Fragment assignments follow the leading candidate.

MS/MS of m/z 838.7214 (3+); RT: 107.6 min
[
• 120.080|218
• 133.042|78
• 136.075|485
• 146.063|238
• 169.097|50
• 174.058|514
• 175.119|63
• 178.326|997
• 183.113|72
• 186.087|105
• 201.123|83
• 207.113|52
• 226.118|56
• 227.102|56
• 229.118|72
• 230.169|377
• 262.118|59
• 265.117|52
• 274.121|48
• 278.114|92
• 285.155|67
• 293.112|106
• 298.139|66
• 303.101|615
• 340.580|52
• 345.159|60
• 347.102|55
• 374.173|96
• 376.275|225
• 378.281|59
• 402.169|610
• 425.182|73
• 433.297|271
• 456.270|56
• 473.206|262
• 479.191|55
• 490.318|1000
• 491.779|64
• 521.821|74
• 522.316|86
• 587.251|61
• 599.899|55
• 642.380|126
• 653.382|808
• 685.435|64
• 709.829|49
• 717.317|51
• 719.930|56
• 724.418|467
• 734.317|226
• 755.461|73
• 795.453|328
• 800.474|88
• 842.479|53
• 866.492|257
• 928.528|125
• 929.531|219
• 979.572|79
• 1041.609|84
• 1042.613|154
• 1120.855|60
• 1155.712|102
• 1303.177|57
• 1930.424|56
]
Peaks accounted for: y3 490.32, y4 653.38, b2 303.10, b3 402.17, b1 174.06, imm. Y 136.08, y5 724.42, intact tag 230.17, y6 795.45, y2 433.30, b4 473.21, y7 866.49, a1 146.06, b6 734.32, y1 376.28, imm. F 120.08, YE internal 293.11, AN internal 186.09, a3 374.17, YGG internal 278.11, EV-CO internal 201.12, y8 979.57, imm. C(cam) 133.04, NFY internal 425.18, EV internal 229.12, VAN internal 285.16, b5 587.25, C(+57.02)LA internal 345.16, NF internal 262.12, ADC(+57.02) internal 347.10, YE-CO internal 265.12, C(+57.02)L internal 274.12
Candidate: (+42.01)-MEVANFYYEADC(+57.02)LAAAYGGK(+229.16), 0.99
Mods: acetylation on the N-terminus, carbamidomethylation on C12 and a TMT 6/10/11-plex tag on K20 | Theoretical neutral mass: 2513.1446 Da | Backbone bonds with an ion: 14 of 19

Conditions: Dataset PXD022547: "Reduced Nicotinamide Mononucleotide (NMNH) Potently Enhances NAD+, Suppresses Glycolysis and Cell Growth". The sample analysed here came from Homo sapiens. Sample details: material: cultured cells. Peptides were generated by digestion with trypsin. Mass spectrometer: Orbitrap Fusion Lumos. Fragmentation method: HCD.